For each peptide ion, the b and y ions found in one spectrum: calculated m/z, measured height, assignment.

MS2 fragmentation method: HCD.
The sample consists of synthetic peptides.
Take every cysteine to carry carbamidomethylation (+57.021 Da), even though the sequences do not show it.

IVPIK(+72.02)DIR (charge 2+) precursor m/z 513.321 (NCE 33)
175.1190 140 y1
213.1598 129 b2
288.2030 694 y2
358.7187 63 y5++
403.2299 54 y3
407.2451 607 y6++
456.7793 11 y7++
603.3461 355 y4
716.4301 257 y5
813.4828 999 y6

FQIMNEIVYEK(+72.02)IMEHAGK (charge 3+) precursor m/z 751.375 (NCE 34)
147.1128 244 y1
204.1343 88 y2
276.1343 999 b2
389.2183 174 b3
412.2303 239 y4
541.2729 102 y5
672.3134 277 y6
785.3975 145 y7
985.5135 303 y8
1114.5562 172 y9
1277.6195 592 y10
1376.6879 375 y11

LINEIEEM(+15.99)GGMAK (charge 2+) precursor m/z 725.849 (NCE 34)
147.1128 999 y1
218.1499 350 y2
227.1754 236 b2
341.2183 681 b3
463.2333 236 y5
610.2687 423 y6
868.3539 405 y8
981.4380 548 y9
1224.5236 275 y11

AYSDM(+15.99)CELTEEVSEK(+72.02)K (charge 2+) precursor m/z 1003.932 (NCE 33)
147.1128 606 y1
235.1077 999 b2
347.2289 402 y2
563.3035 286 y4

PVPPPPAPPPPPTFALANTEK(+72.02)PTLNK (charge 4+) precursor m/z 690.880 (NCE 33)
147.1128 161 y1
197.1284 150 b2
261.1557 239 y2
286.6738 40 y5++
294.1812 91 b3
374.2398 93 y3
386.7318 46 y6++
391.2340 209 b4
475.2875 86 y4
488.2867 231 b5
501.7769 56 y8++
572.3402 916 y5
594.3170 33 y10++
656.3766 999 b7
686.3776 56 y12++
753.4294 43 b8
772.4564 331 y6
901.4989 260 y7
907.4883 264 y16++
956.0148 143 y17++
1002.5466 220 y8
1004.5411 247 y18++
1053.0675 52 y19++
1116.5895 303 y9
1187.6266 216 y10
1300.7107 41 y11
1371.7478 33 y12
1716.9166 36 y15

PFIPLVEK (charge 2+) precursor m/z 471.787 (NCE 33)
147.1128 215 y1
245.1284 999 b2
276.1554 241 y2
358.2125 142 b3
375.2238 311 y3
455.2653 62 b4
488.3079 76 y4
568.3494 48 b5
585.3607 918 y5
698.4447 304 y6
845.5131 157 y7

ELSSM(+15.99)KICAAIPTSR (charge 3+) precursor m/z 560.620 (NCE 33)
175.1190 70 y1
243.1339 9 b2
262.1510 30 y2
287.1714 248 y5++
322.6899 17 y6++
346.6678 11 b6++
363.1987 162 y3
573.3355 999 y5
644.3726 350 y6
692.3284 69 b6

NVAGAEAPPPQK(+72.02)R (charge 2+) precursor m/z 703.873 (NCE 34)
175.1190 328 y1
214.1186 82 b2
285.1557 50 b3
342.1772 65 b4
616.8171 999 b12++
794.4519 275 y6
807.3995 939 b9
865.4890 62 y7
904.4523 74 b10
1032.5109 442 b11
1122.5902 171 y10
1193.6273 53 y11
1232.6270 522 b12

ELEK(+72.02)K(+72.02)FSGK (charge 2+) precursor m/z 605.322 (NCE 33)
147.1128 179 y1
204.1343 368 y2
243.1339 162 b2
291.1663 740 y3
319.6790 6 y5++
372.1765 15 b3
419.7371 127 y6++
438.2347 851 y4
484.2584 30 y7++
540.8004 97 y8++
572.2926 20 b4
638.3508 999 y5
838.4669 639 y6
919.4771 6 b6
967.5095 697 y7
1080.5935 38 y8

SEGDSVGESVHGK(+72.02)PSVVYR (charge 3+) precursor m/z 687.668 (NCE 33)
175.1190 393 y1
217.0819 735 b2
274.1034 177 b3
338.1823 78 y2
360.7056 32 y6++
389.1303 130 b4
437.2507 81 y3
536.3191 36 y4
557.8038 606 y9++
575.2308 35 b6
650.8541 196 y11++
715.3754 139 y12++
720.4039 821 y6
743.8860 969 y13++
793.4203 342 y14++
836.9363 417 y15++
894.4498 129 y16++
920.5200 149 y7
922.9605 612 y17++
977.5414 999 y8
1114.6003 696 y9
1213.6688 91 y10
1300.7008 131 y11
1486.7649 115 y13

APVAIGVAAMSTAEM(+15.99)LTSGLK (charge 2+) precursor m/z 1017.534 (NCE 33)
147.1128 80 y1
169.0972 314 b2
268.1656 885 b3
317.2183 75 y3
339.2027 999 b4
404.2504 124 y4
452.2867 136 b5
505.2980 147 y5
509.3082 199 b6
608.3766 151 b7
618.3821 114 y6
679.4138 96 b8
750.4509 56 b9
765.4175 38 y7
894.4601 50 y8
965.4972 73 y9
1066.5449 61 y10
1153.5769 122 y11
1284.6174 128 y12
1355.6545 136 y13
1426.6917 224 y14
1582.7815 205 y16

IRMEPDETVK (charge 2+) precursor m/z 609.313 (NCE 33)
147.1128 844 y1
246.1812 335 y2
270.1924 116 b2
314.1678 26 b5++
347.2289 210 y3
401.2329 32 b3
436.2025 148 b7++
476.2715 270 y4
486.7264 134 b8++
530.2755 401 b4
591.2985 59 y5
688.3512 202 y6
742.3552 971 b6
871.3978 835 b7
948.4343 126 y8
972.4455 999 b8
1071.5139 445 b9

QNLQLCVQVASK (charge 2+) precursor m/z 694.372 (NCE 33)
147.1128 257 y1
234.1448 321 y2
243.1088 443 b2
305.1819 399 y3
356.1928 411 b3
404.2504 301 y4
484.2514 95 b4
532.3090 265 y5
597.3355 27 b5
631.3774 267 y6
791.4080 999 y7
904.4921 824 y8
1032.5507 391 y9
1145.6348 292 y10

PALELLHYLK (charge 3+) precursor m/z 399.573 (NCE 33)
147.1128 212 y1
169.0972 156 b2
260.1969 41 y2
282.1812 999 b3
411.2238 142 b4
423.2602 115 y3
524.3079 95 b5
560.3191 156 y4
637.3920 53 b6
673.4032 76 y5
786.4872 97 y6
915.5298 78 y7